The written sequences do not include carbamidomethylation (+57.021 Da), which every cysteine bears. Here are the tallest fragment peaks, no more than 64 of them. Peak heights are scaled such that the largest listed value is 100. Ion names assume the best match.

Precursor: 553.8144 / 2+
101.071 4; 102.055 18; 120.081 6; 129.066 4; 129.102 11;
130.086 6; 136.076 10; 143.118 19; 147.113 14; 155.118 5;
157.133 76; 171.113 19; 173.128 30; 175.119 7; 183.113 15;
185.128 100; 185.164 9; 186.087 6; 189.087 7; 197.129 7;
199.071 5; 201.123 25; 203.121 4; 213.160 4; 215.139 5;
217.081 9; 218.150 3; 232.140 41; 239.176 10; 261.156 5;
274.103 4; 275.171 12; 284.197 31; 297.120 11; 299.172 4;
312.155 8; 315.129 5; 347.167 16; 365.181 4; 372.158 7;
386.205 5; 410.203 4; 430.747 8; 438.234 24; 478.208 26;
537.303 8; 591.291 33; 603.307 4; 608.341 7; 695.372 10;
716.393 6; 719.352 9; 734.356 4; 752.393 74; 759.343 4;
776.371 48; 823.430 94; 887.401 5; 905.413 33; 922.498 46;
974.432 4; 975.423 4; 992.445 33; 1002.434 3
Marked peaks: 101.071 int. AG-CO, 129.066 int. AG, 129.102 y1-H2O, 130.086 y1-NH3, 136.076 immonium Y, 143.118 int. VA-CO, 147.113 y1, 157.133 a2, 171.113 int. VA, 185.128 b2, 185.164 int. LV-CO, 201.123 y2-NH3, 213.160 int. LV, 218.150 y2, 275.171 y3, 284.197 b3, 438.234 y4, 537.303 y5, 608.341 y6, 695.372 y7, 752.393 y8, 823.430 y9, 922.498 y10
Ranking:
  ALVAGSAVYGAK	almost certain
Theoretical neutral mass: 1105.6132 Da; Precursor error: +1.0 ppm; Cleavage: one end was not made by the enzyme; Order not fixed by the main ion series: A1-L2

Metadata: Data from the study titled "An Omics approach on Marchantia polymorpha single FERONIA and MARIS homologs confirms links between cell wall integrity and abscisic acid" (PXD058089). The sample analysed here came from Marchantia polymorpha. Conditions of this sample: run type: fraction series; material: thallus with rhizoids; pooled conditions: Tak-1, Tak-2, Mpfer-1, Mpmri-1; extract: strong cation exchange fractionation; fraction: SCX fraction 5. Digestion protease: trypsin. Spectra were acquired by HCD fragmentation; the instrument was Q Exactive Plus.